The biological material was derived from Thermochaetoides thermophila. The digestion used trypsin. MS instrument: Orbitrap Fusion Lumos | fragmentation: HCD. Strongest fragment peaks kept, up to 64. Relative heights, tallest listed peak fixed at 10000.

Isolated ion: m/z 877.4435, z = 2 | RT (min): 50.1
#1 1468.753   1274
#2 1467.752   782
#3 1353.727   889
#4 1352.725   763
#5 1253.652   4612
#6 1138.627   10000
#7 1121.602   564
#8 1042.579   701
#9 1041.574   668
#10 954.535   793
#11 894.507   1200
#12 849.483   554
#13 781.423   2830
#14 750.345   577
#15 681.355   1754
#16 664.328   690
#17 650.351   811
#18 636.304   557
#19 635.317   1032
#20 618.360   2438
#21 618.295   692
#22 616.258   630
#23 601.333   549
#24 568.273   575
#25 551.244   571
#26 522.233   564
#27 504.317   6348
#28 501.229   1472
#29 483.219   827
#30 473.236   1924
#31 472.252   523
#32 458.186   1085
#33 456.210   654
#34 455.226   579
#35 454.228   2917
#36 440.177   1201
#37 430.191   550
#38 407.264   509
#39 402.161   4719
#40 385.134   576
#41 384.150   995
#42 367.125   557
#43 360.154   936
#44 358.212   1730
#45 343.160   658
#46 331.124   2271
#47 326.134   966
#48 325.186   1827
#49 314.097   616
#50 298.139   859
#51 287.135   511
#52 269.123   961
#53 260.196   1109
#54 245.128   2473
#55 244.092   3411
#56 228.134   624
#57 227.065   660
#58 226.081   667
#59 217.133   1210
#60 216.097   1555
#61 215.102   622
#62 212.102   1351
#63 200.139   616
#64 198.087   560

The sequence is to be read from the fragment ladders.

Precursor at m/z 877.4435 and 2+, hence neutral mass 1752.872 Da.

y ladder, read from the C-terminal end, beginning with water plus a proton (19.018):
y2 260.196: +241.178 = tentatively K + L/I, order unknown
y3 407.264: +147.068 = F
y4 504.317: +97.053 = P
y5 618.360: +114.043 = N
y6 781.423: +163.063 = Y
y7 894.507: +113.084 = L/I
y8 1041.574: +147.067 = F
y9 1138.627: +97.053 = P
y10 1253.652: +115.025 = D
y11 1352.725: +99.073 = V
y12 1467.752: +115.027 = D
The last y ion falls 286.13 short of MH+, which corresponds to a stretch of undetermined residues

Take a proton (1.007) as the start and read the b series from the N-terminus:
b? 287.135: +286.128 = a stretch of undetermined residues
b? 402.161: +115.026 = D
b? 501.229: +99.068 = V
b? 616.258: +115.029 = D

Result: [286.128]DVDPFLYNPF[241.178], incomplete where a mass is shown. L stands for leucine or isoleucine, which have the same mass.

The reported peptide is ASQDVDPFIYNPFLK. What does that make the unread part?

Gap 286.128 -> ASQ (286.128)
Gap 241.178 -> LK (241.179)
Its calculated mass is 1752.872 Da, and the precursor gives 1752.872.

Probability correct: 99%
What each peak is: {"y9": 1138.627, "y4": 504.317, "b4": 402.161, "y10": 1253.652, "int QD": 244.092, "y6": 781.423, "int PF": 245.128, "y5": 618.360, "int SQD": 331.124, "a5": 473.236, "int PFI": 358.212, "int SQ": 216.097, "b5": 501.229, "int NP": 212.102, "y12 isotope": 1468.753, "int PF-CO": 217.133, "y7": 894.507, "y2": 260.196, "int QDVD": 458.186, "int PFIYN": 635.317, "b4-H2O": 384.150, "b3-H2O": 269.123, "int DPF": 360.154, "y11 isotope": 1353.727, "b5-H2O": 483.219, "y12": 1467.752, "y11": 1352.725, "y8 isotope": 1042.579, "y8": 1041.574, "int QDV": 343.160, "b6": 616.258, "int DV": 215.102, "b4-NH3": 385.134, "int YNPF": 522.233, "y9-NH3": 1121.602, "int SQ-H2O": 198.087, "int SQDV": 430.191, "y5-NH3": 601.333, "int NPFL": 472.252, "b3": 287.135, "y3": 407.264}